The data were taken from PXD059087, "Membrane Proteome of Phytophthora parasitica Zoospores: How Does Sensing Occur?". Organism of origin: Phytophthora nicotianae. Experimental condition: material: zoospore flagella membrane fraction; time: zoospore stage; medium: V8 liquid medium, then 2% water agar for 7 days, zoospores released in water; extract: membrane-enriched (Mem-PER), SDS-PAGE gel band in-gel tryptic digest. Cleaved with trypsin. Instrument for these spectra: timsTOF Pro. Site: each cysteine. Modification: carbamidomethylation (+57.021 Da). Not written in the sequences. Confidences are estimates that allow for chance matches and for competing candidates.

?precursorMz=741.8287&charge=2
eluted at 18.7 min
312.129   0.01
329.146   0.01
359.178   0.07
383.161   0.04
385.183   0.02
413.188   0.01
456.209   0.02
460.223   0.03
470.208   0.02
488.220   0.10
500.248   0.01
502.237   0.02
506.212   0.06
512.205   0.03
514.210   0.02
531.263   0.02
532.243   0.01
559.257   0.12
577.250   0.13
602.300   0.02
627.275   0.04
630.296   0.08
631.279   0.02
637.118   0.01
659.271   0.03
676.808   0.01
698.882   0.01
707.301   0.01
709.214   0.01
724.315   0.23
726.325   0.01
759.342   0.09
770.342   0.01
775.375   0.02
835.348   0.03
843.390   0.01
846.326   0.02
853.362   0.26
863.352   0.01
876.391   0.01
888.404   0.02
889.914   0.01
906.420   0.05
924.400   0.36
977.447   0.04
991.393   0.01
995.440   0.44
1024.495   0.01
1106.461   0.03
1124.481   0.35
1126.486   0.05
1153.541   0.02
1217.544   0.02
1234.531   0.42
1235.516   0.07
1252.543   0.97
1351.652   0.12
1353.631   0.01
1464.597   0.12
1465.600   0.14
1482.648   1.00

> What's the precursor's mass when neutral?
By the relation M = (m/z − 1.00728) × 2, M is 1481.643 Da.

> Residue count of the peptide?
13 residues long.

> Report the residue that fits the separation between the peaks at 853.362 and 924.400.
Taking the difference yields 71.038, in agreement with alanine (A), residue mass 71.037.

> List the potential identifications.
MVQEAAEFADEDK (0.99)

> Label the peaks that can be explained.
1482.648 (p); 1252.543 (y11); 995.440 (y9); 1234.531 (y11-H2O); 924.400 (y8); 1124.481 (y10); 853.362 (y7); 724.315 (y6); 577.250 (y5); 559.257 (b5); 488.220 (b4); 759.342 (b7); 630.296 (b6); 359.178 (b3); 1235.516 (y11-NH3); 506.212 (y4); 977.447 (b9); 835.348 (y7-H2O); 1106.461 (y10-H2O); 460.223 (a4); 531.263 (a5); 888.404 (b8-H2O); 470.208 (b4-H2O); 602.300 (a6); 329.146 (internal QEA)

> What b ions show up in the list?
b3, b4, b5, b6, b7 and b9.

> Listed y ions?
y4, y5, y6, y7, y8, y9, y10 and y11.

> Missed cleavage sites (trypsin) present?
There are none.

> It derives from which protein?
Luminal-binding protein (L914_04062, W2LNS6), residues 544 to 556; it is shared, with other genes numbering 1.